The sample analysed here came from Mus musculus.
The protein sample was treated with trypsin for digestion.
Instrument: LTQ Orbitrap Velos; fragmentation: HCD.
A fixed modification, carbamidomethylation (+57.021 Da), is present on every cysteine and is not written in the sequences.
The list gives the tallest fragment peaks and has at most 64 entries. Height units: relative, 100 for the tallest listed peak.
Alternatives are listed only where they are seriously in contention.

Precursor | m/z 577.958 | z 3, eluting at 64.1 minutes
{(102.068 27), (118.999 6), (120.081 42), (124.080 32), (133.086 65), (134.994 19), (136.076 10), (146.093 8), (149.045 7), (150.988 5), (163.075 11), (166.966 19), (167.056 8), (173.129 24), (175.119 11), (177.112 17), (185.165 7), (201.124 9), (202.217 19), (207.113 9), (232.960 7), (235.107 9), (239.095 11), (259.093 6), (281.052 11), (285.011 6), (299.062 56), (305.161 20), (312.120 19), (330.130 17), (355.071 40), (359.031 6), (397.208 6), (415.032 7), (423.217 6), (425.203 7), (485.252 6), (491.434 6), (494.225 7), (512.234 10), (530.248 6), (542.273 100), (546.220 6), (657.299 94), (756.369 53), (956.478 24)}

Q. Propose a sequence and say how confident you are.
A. EEALSFVSLVDGYFR (prob. 99%)

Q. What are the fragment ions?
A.
y4	542.273
y5	657.299
y6	756.369
immonium F	120.081
internal LS-CO	173.129
y8	956.478
y2-NH3	305.161
b3-H2O	312.120
b3	330.130
y1	175.119
b5-H2O	512.234
immonium Y	136.076
internal LS	201.124
internal SF-CO	207.113
internal SF	235.107
b4-H2O	425.203
y3	485.252
b2	259.093
b5	530.248